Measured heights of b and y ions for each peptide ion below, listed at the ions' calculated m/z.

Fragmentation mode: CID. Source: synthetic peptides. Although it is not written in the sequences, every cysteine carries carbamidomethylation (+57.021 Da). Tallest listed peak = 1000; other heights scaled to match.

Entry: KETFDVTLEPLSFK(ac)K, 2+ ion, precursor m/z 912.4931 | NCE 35
BEGIN PEAKS
258.145 ... 20 [b2]
317.218 ... 120 [y2]
359.193 ... 20 [b3]
411.206 ... 20 [b7²⁺]
464.287 ... 70 [y3]
502.295 ... 10 [y8²⁺]
506.261 ... 30 [b4]
532.269 ... 10 [b9²⁺]
551.319 ... 160 [y4]
552.819 ... 10 [y9²⁺]
621.288 ... 200 [b5]
659.866 ... 220 [y11²⁺]
664.403 ... 20 [y5]
680.853 ... 10 [b12²⁺]
720.356 ... 260 [b6]
761.456 ... 1000 [y6]
783.924 ... 20 [y13²⁺]
821.404 ... 140 [b7]
839.440 ... 100 [b14²⁺]
848.446 ... 60 [y14²⁺]
890.498 ... 580 [y7]
934.488 ... 200 [b8]
1003.582 ... 290 [y8]
1063.531 ... 630 [b9]
1104.630 ... 770 [y9]
1203.698 ... 420 [y10]
1273.667 ... 120 [b11]
1318.725 ... 220 [y11]
1360.699 ... 70 [b12]
1465.794 ... 90 [y12]
1507.768 ... 120 [b13]
1566.841 ... 160 [y13]
1677.873 ... 120 [b14]
1695.884 ... 120 [y14]
END PEAKS

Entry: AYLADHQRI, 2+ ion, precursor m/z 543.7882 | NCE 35
BEGIN PEAKS
235.108 ... 360 [b2]
277.164 ... 50 [y4²⁺]
288.203 ... 80 [y2]
334.677 ... 90 [y5²⁺]
348.192 ... 260 [b3]
370.196 ... 270 [y6²⁺]
416.262 ... 300 [y3]
419.229 ... 60 [b4]
426.738 ... 1000 [y7²⁺]
478.241 ... 530 [b8²⁺]
508.270 ... 270 [y8²⁺]
534.256 ... 520 [b5]
553.320 ... 430 [y4]
668.347 ... 430 [y5]
671.315 ... 150 [b6]
739.385 ... 730 [y6]
799.373 ... 70 [b7]
852.469 ... 340 [y7]
END PEAKS

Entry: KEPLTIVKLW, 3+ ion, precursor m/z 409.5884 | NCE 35
BEGIN PEAKS
205.097 ... 77 [y1]
273.176 ... 231 [y4²⁺]
285.168 ... 231 [b5²⁺]
318.181 ... 103 [y2]
329.718 ... 564 [y5²⁺]
341.710 ... 231 [b6²⁺]
380.242 ... 154 [y6²⁺]
391.245 ... 256 [b7²⁺]
446.276 ... 179 [y3]
455.292 ... 26 [b8²⁺]
468.282 ... 256 [b4]
511.834 ... 77 [b9²⁺]
545.345 ... 1000 [y4]
569.329 ... 539 [b5]
658.429 ... 282 [y5]
682.413 ... 128 [b6]
END PEAKS

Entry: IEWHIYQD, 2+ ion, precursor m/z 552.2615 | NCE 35
BEGIN PEAKS
243.134 ... 278 [b2]
262.103 ... 689 [y2]
338.158 ... 89 [y5²⁺]
340.182 ... 22 [b5²⁺]
421.713 ... 56 [b6²⁺]
425.167 ... 122 [y3]
429.213 ... 211 [b3]
431.198 ... 33 [y6²⁺]
485.743 ... 1000 [b7²⁺]
495.719 ... 67 [y7²⁺]
538.251 ... 267 [y4]
566.272 ... 78 [b4]
675.310 ... 78 [y5]
679.356 ... 267 [b5]
842.420 ... 889 [b6]
861.389 ... 444 [y6]
970.478 ... 189 [b7]
990.432 ... 56 [y7]
END PEAKS

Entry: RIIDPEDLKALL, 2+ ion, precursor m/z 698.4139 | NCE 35
BEGIN PEAKS
245.186 ... 10 [y2]
270.192 ... 10 [b2]
383.277 ... 60 [b3]
444.318 ... 50 [y4]
476.759 ... 40 [b8²⁺]
498.303 ... 1000 [b4]
540.806 ... 110 [b9²⁺]
557.402 ... 260 [y5]
576.325 ... 470 [b10²⁺]
595.356 ... 10 [b5]
620.363 ... 20 [y11²⁺]
632.867 ... 600 [b11²⁺]
672.429 ... 40 [y6]
724.399 ... 60 [b6]
839.426 ... 360 [b7]
898.524 ... 480 [y8]
952.510 ... 380 [b8]
1080.605 ... 90 [b9]
1151.642 ... 20 [b10]
END PEAKS

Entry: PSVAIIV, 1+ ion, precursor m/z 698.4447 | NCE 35
BEGIN PEAKS
231.170 ... 30 [y2]
284.160 ... 40 [b3]
355.198 ... 110 [b4]
415.292 ... 1000 [y4]
468.282 ... 330 [b5]
514.360 ... 90 [y5]
581.366 ... 900 [b6]
END PEAKS

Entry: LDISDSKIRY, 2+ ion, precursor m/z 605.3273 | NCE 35
BEGIN PEAKS
182.081 ... 40 [y1]
229.118 ... 60 [b2]
333.700 ... 40 [y5²⁺]
338.182 ... 100 [y2]
342.202 ... 20 [b3]
391.214 ... 60 [y6²⁺]
429.234 ... 20 [b4]
434.730 ... 150 [y7²⁺]
451.266 ... 120 [y3]
491.272 ... 1000 [y8²⁺]
514.790 ... 310 [b9²⁺]
544.261 ... 40 [b5]
548.785 ... 210 [y9²⁺]
579.361 ... 60 [y4]
631.293 ... 10 [b6]
666.393 ... 220 [y5]
759.388 ... 20 [b7]
781.420 ... 160 [y6]
868.452 ... 320 [y7]
872.472 ... 40 [b8]
981.536 ... 90 [y8]
1028.573 ... 70 [b9]
1096.563 ... 20 [y9]
END PEAKS

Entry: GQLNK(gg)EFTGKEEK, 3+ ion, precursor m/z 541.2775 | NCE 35
BEGIN PEAKS
186.087 ... 130 [b2]
276.155 ... 90 [y2]
299.171 ... 20 [b3]
346.185 ... 20 [y6²⁺]
392.701 ... 20 [b6²⁺]
413.214 ... 20 [b4]
419.719 ... 140 [y7²⁺]
484.240 ... 60 [y8²⁺]
516.759 ... 120 [b8²⁺]
533.293 ... 80 [y4]
590.314 ... 50 [y5]
605.309 ... 110 [y9²⁺]
609.317 ... 10 [b10²⁺]
655.352 ... 20 [b5]
662.331 ... 570 [y10²⁺]
673.839 ... 260 [b11²⁺]
691.362 ... 70 [y6]
718.873 ... 1000 [y11²⁺]
738.360 ... 70 [b12²⁺]
784.395 ... 30 [b6]
838.430 ... 20 [y7]
967.473 ... 10 [y8]
END PEAKS

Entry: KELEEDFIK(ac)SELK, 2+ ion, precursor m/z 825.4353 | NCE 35
BEGIN PEAKS
258.145 ... 70 [b2]
260.197 ... 150 [y2]
371.229 ... 210 [b3]
372.674 ... 20 [b6²⁺]
380.234 ... 20 [y6²⁺]
389.239 ... 60 [y3]
446.208 ... 30 [b7²⁺]
453.768 ... 20 [y7²⁺]
476.271 ... 410 [y4]
500.271 ... 150 [b4]
502.750 ... 60 [b8²⁺]
511.282 ... 80 [y8²⁺]
575.803 ... 70 [y9²⁺]
587.803 ... 270 [b9²⁺]
629.314 ... 190 [b5]
631.319 ... 100 [b10²⁺]
640.324 ... 20 [y10²⁺]
646.377 ... 780 [y5]
695.840 ... 80 [b11²⁺]
696.866 ... 230 [y11²⁺]
744.341 ... 570 [b6]
752.383 ... 180 [b12²⁺]
759.461 ... 370 [y6]
761.388 ... 240 [y12²⁺]
891.409 ... 200 [b7]
906.529 ... 910 [y7]
1004.494 ... 550 [b8]
1021.556 ... 840 [y8]
1150.599 ... 1000 [y9]
1174.599 ... 400 [b9]
1261.631 ... 140 [b10]
1279.642 ... 590 [y10]
1390.674 ... 390 [b11]
1392.726 ... 830 [y11]
1503.758 ... 400 [b12]
1521.768 ... 610 [y12]
END PEAKS

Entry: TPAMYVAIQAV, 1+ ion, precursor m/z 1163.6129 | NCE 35
BEGIN PEAKS
564.249 ... 30 [b5]
663.317 ... 150 [b6]
734.354 ... 250 [b7]
763.435 ... 20 [y7]
847.438 ... 680 [b8]
894.475 ... 10 [y8]
975.497 ... 500 [b9]
1046.534 ... 1000 [b10]
END PEAKS

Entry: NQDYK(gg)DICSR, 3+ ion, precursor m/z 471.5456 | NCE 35
BEGIN PEAKS
175.119 ... 10 [y1]
211.594 ... 30 [y3²⁺]
243.109 ... 190 [b2]
262.151 ... 120 [y2]
268.136 ... 100 [y4²⁺]
325.650 ... 40 [y5²⁺]
358.136 ... 90 [b3]
382.172 ... 140 [b5²⁺]
422.182 ... 1000 [y3]
439.686 ... 120 [b6²⁺]
446.719 ... 260 [y6²⁺]
496.228 ... 80 [b7²⁺]
521.199 ... 140 [b4]
528.251 ... 260 [y7²⁺]
535.266 ... 200 [y4]
576.243 ... 80 [b8²⁺]
585.764 ... 710 [y8²⁺]
650.293 ... 460 [y5]
763.337 ... 20 [b5]
878.364 ... 40 [b6]
END PEAKS